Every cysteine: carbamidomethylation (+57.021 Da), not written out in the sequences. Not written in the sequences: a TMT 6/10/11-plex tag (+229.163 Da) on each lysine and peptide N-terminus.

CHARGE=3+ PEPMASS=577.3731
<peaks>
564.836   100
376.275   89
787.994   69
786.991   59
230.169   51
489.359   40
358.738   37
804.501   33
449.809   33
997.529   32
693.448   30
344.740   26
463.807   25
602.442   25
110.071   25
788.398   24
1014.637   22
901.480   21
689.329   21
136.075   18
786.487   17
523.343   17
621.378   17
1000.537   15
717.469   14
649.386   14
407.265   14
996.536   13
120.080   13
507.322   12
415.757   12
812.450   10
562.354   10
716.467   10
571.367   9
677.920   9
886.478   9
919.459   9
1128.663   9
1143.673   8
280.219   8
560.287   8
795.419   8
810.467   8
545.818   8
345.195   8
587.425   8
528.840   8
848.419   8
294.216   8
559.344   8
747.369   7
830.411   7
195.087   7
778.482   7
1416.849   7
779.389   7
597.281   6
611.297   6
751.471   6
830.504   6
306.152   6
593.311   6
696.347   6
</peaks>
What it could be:
1. KEPISDILK 0.99
Molecular formula: C71[13C]12H143N14[15N]3O21
Calculated mass: 1729.0958 Da
Cleavages seen: 8 of 8
Protein's organism: Felis catus
Measured neutral mass: 1729.097 Da
Residues whose order the peaks leave open: none
Fragment matches:
ion	m/z
cleaved tag	230.169
b1++	294.216
b2++	358.738
y1	376.275
b3++	407.265
b4++	463.807
y2	489.359
b5++	507.322
b6++	564.836
precursor-H2O+++	571.367
b1	587.425
y3	602.442
b7++	621.378
b8++	677.920
b2	716.467
y4	717.469
y5-H2O	786.487
y5	804.501
y7	1014.637
b6	1128.663
y8	1143.673

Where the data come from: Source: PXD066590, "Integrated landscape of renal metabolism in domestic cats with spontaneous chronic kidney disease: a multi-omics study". Sample from Felis catus. Enzyme used for proteolysis: trypsin. Instrument | Orbitrap Fusion Lumos.